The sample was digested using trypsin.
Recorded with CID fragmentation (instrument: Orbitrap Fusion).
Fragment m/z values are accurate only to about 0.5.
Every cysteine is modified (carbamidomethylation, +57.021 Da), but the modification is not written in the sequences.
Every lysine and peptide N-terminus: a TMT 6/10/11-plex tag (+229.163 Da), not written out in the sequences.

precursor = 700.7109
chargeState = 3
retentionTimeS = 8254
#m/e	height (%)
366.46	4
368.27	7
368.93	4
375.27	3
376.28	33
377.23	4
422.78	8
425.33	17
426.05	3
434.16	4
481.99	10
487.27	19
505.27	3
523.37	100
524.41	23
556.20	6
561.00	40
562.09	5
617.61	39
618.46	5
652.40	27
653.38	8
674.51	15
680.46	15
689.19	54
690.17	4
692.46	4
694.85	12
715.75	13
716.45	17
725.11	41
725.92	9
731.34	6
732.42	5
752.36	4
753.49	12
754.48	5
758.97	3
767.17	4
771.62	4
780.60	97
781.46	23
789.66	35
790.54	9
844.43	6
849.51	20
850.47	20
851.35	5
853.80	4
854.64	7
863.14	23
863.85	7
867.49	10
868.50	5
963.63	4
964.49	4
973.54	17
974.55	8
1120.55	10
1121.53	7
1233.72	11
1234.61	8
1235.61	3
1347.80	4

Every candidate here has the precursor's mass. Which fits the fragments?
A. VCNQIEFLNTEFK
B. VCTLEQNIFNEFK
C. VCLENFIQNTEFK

A, sequence VCNQIEFLNTEFK. The b and y ion matches total 12 for A, 3 for B and 10 for C.

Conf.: very high
Annotated peaks:
ion	m/z
y1	376.28
b5 2+	422.78
y6-H2O 2+	481.99
b6 2+	487.27
y2-H2O	505.27
y2	523.37
y2 13C	524.41
b7 2+	561.00
b8 2+	617.61
y3	652.40
y3 13C	653.38
b9 2+	674.51
p-H2O 3+	694.85
b10 2+	725.11
b4	731.34
y4	753.49
y4 13C	754.48
b11-H2O 2+	780.60
b11 2+	789.66
b5	844.43
y5-H2O	849.51
b12 2+	863.14
y5	867.49
y5 13C	868.50
b6	973.54
b6 13C	974.55
b7	1120.55
b7 13C	1121.53
b8	1233.72
b8 13C	1234.61
b9	1347.80